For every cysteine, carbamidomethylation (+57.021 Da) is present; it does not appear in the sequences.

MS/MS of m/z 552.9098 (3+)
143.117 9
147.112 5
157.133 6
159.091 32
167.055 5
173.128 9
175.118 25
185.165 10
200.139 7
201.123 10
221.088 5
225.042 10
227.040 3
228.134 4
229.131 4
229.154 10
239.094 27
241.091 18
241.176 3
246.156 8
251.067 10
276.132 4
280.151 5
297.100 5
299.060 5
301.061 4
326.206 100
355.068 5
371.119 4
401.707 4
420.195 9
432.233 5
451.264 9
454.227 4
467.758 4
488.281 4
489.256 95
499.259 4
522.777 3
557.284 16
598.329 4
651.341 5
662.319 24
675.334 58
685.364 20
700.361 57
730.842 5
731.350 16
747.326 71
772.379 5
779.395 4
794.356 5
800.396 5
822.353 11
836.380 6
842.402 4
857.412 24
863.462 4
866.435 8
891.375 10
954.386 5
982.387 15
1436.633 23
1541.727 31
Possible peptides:
  YGGRIDCCWGWAR 0.99
Mods: only the fixed ones
Chemical formula: C72H101N23O19S2
Theoretical neutral mass: 1655.7086 Da
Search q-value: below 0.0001
From protein: Nephronectin (NPNT, Q6UXI9)
Protein's organism: Homo sapiens
Neutral mass: 1655.708 Da
Assignments: 159.091 imm. W, 175.118 y1, 221.088 b2, 229.131 y2-17, 246.156 y2, 432.233 y3, 489.256 y4, 662.319 b6, 675.334 y5, 747.326 y12^2+, 794.356 a7, 822.353 b7, 954.386 a8, 982.387 b8, 1436.633 y11

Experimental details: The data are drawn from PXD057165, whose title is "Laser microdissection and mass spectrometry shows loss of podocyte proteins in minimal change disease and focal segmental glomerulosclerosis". The sample comes from Homo sapiens. Conditions of this sample: material: kidney glomeruli (laser-microdissected, FFPE biopsy); clinical group: membranous nephropathy. The protein sample was treated with trypsin for digestion. What were the spectra measured on? Q Exactive.